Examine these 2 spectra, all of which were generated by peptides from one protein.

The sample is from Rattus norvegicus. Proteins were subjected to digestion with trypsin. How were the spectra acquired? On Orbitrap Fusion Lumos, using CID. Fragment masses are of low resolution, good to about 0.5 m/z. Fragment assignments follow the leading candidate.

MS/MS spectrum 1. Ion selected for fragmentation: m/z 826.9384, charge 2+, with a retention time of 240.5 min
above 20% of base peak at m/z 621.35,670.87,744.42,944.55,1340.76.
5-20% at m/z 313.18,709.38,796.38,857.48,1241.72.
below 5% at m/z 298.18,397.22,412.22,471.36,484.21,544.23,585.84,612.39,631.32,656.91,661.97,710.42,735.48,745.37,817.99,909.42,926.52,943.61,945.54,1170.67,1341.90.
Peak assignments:
- 313.18: y2 +FF
- 412.22: y3 +V
- 612.39: y5 +EA
- 709.38: y6 +P
- 796.38: y7 +S
- 471.36: b2 +[TMT6plex]-LQ
- 744.42: b5 +SGE
- 857.48: b6 +L
- 944.55: b7 +S
- 1170.67: b9 +PE
- 1241.72: b10 +A
- 1340.76: b11 +V
- 926.52: b7-H2O
- 817.99: precursor-H2O++
- 710.42: y6 13C
- 745.37: b5 13C
- 945.54: b7 13C
- 1341.90: b11 13C
Call: [TMT6plex]-LQSGELSPEAVFF (99%)

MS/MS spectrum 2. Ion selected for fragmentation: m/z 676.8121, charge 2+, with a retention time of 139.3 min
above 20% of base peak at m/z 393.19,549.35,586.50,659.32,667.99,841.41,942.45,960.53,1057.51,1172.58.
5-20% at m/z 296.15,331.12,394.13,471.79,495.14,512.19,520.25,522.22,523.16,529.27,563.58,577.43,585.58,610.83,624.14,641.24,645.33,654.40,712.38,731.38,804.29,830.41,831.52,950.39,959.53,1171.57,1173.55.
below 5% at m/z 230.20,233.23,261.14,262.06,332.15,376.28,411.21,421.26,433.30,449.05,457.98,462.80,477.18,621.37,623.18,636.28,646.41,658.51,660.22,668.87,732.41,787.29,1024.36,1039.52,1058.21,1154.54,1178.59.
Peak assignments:
- 296.15: y2 +NY
- 411.21: y3 +D
- 512.19: y4 +T
- 641.24: y5 +E
- 804.29: y6 +Y
- 1024.36: y8 +GY
- 549.35: b3 +[TMT6plex]-VGY
- 712.38: b4 +Y
- 841.41: b5 +E
- 942.45: b6 +T
- 1057.51: b7 +D
- 1171.57: b8 +N
- 393.19: y3-H2O
- 495.14: y4-NH3
- 623.18: y5-H2O
- 624.14: y5-NH3
- 787.29: y6-NH3
- 950.39: y7-NH3
- 1039.52: b7-H2O
- 1154.54: b8-NH3
- 667.99: precursor-H2O++
Call: [TMT6plex]-VGYYETDNY (99%)

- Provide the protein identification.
  Fatty-acid amide hydrolase 1 (Faah, P97612).

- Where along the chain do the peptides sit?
  LQSGELSPEAVFF (86-98), VGYYETDNY (327-335).

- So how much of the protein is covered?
  Of the 579 residues in the protein, the peptides cover 22, or 4%.